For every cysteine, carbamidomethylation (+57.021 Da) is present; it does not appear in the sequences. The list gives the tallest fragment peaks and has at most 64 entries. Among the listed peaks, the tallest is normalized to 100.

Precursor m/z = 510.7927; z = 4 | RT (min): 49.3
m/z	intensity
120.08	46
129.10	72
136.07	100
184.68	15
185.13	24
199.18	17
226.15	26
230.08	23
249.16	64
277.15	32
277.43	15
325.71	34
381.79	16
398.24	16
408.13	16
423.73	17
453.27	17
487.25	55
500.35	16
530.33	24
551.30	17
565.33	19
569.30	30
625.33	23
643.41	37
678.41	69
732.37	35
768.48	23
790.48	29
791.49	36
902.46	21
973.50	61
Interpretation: LPKPELIYLAGLYHDIGK [0.90]
Calculated mass: 2039.1455 Da; Precursor mass error: -1.9 ppm; Intensity explained: 64%; Bond coverage: 7 of 17
Marked peaks: 129.10 = y1-H2O+ | 136.07 = imm(Y) | 185.13 = int LA | 226.15 = int PK | 249.16 = int IY-CO | 277.15 = int IY | 487.25 = y9++ | 565.33 = b5+ | 569.30 = y5+ | 625.33 = y11++ | 678.41 = b6+ | 732.37 = y6+ | 791.49 = b7+ | 902.46 = y8+ | 973.50 = y9+

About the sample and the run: Protein digestion was performed with trypsin. Instrument and fragmentation method: Orbitrap Exploris 480, HCD.